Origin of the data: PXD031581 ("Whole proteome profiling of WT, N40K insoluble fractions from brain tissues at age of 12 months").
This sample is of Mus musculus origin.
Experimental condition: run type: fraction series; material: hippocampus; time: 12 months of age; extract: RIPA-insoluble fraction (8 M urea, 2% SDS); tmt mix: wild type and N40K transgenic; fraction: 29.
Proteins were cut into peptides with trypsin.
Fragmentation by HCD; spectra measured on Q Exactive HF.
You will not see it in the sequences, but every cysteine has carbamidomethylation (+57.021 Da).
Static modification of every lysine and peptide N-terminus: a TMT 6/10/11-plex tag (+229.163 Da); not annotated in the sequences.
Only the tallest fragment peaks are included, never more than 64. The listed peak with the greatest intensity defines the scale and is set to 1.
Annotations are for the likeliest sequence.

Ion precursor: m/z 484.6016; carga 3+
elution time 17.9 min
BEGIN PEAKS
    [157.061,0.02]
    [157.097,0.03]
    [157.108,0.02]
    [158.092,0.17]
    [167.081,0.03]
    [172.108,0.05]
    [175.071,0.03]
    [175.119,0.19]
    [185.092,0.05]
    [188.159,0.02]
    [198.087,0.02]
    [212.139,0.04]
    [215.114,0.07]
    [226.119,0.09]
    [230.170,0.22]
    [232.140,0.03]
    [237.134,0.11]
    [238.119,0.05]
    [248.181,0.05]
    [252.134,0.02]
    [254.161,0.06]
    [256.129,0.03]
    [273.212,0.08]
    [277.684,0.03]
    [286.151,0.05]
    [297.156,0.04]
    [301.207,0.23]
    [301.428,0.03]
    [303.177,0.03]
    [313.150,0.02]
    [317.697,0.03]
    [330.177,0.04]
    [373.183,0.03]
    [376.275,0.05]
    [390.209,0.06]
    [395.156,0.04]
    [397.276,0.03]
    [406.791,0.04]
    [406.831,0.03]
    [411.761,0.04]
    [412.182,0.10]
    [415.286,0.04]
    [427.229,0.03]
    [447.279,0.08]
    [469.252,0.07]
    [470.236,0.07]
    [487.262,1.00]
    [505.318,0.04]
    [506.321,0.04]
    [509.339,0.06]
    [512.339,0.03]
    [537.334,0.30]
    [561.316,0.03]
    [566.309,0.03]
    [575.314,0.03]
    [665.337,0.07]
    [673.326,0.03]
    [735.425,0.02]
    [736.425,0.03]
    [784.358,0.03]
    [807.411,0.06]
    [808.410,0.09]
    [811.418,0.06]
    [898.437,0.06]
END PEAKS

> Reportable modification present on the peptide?
No modification to report.

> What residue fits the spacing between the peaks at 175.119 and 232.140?
Here the gap is 57.021, a match for glycine (G) with its residue mass of 57.021.

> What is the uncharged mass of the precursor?
1450.783 Da, i.e. (m/z − 1.00728) × 3.

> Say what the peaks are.
157.097 is internal-PS-CO; 157.108 is y1-H2O+; 158.092 is y1-NH3+; 167.081 is internal-PS-H2O; 175.119 is y1+; 185.092 is internal-PS; 215.114 is y2-NH3+; 226.119 is internal-PQ; 230.170 is tag ion; 232.140 is y2+; 238.119 is internal-PSA-H2O; 254.161 is internal-PR; 256.129 is internal-PSA; 273.212 is a1+; 277.684 is b3++; 286.151 is y3-NH3+; 297.156 is internal-PQA; 301.207 is b1+; 303.177 is y3+; 313.150 is internal-PSAG; 317.697 is b4-NH3++; 373.183 is y4-NH3+; 390.209 is y4+; 412.182 is internal-PQAD; 469.252 is y5-H2O+; 470.236 is y5-NH3+; 487.262 is y5+; 537.334 is b3-NH3+; 566.309 is b9-H2O++; 575.314 is b9++; 665.337 is internal-PRPQAD; 673.326 is y7+; 784.358 is y8-NH3+; 898.437 is y9+

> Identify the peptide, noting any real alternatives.
APRPQADPSAGR (99%)

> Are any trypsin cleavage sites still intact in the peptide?
Missed sites: 0.

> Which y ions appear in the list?
y1, y2, y3, y4, y5, y7 and y9.

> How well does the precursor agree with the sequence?
We calculate m/z 484.6021, so the error is -1.0 ppm.

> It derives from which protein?
Wolframin (Wfs1, P56695), residues 43 to 54.